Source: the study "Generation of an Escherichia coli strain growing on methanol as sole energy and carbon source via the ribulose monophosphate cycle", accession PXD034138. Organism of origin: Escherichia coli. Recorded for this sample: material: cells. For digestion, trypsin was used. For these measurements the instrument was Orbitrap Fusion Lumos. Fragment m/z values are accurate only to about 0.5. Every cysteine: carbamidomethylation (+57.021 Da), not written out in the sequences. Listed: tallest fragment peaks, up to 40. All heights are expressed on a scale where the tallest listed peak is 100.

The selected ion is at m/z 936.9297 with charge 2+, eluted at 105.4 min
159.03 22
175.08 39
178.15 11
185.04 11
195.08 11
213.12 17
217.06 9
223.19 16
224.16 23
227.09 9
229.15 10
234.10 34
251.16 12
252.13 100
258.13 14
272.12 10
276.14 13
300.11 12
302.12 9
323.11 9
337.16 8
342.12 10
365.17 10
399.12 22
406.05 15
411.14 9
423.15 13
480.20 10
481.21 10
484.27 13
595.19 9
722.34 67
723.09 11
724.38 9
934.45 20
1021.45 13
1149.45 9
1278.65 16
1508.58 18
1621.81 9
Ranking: {"GGHLDDEQSPDWLFTR": "high"}
Mods: none
Formula: C82H117N23O28
Monoisotopic mass: 1871.8438 Da
Precursor error: +0.5 ppm
Intensity explained: 66%
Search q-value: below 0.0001
What each peak is: 175.08 is y1, 276.14 is y2, 423.15 is y3, 722.34 is y5, 934.45 is y7, 1021.45 is y8, 1149.45 is y9, 1278.65 is y10, 1508.58 is y12, 1621.81 is y13, 252.13 is b3, 365.17 is b4, 480.20 is b5, 595.19 is b6, 724.38 is b7, 258.13 is y2-18, 234.10 is b3-18, 224.16 is a3, 337.16 is a4, 159.03 is Imm-W